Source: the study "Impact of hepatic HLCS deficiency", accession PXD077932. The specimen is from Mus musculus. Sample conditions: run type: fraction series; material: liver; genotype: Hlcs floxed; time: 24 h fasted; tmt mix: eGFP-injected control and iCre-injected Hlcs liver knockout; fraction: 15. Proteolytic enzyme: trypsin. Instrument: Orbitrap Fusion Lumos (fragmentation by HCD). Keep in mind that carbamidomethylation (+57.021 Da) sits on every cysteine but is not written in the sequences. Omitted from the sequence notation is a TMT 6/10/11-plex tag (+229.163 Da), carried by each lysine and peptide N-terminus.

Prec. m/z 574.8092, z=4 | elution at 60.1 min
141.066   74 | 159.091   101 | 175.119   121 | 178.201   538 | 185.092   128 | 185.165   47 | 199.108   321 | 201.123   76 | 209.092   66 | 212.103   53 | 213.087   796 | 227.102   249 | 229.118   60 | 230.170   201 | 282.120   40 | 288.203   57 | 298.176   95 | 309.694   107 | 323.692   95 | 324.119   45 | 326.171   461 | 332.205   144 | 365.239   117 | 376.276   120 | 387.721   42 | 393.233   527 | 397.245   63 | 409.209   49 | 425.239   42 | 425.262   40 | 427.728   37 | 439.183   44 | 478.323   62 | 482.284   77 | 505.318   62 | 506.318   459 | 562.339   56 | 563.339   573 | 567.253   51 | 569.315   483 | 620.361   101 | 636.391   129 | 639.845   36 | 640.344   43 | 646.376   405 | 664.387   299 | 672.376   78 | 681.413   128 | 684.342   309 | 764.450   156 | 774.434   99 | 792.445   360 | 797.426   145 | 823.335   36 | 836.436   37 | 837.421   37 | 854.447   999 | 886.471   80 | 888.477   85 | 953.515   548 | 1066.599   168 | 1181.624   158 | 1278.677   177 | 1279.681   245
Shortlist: {"YLGTQPEPDIVGLDSGHIR": "confident"}
Explained intensity: 81%
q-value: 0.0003
Order not shown by the fragments: P6-E7
Labelled peaks: 175.12 is y1 | 185.09 is int. PD-CO | 199.11 is int. PE-CO | 201.12 is int. DI-CO | 209.09 is int. PE-H2O | 213.09 is int. PD | 227.10 is int. PE | 229.12 is int. DI | 230.17 is tag ion | 282.12 is int. SGH | 288.20 is y2 | 326.17 is int. PDI | 365.24 is a1 | 393.23 is b1 | 425.24 is int. PDIV | 425.26 is y3 | 427.73 is y8^2+ | 439.18 is int. PEPD | 478.32 is a2 | 482.28 is y4 | 506.32 is b2 | 563.34 is b3 | 569.32 is y5 | 636.39 is a4 | 639.85 is y12^2+ | 640.34 is y12^2+ isotope | 646.38 is b4-H2O | 664.39 is b4 | 684.34 is y6 | 764.45 is a5 | 774.43 is b5-H2O | 792.45 is b5 | 797.43 is y7 | 836.44 is y8-H2O | 837.42 is y8-NH3 | 854.45 is y8 | 953.52 is y9 | 1066.60 is y10 | 1181.62 is y11 | 1278.68 is y12 | 1279.68 is y12 isotope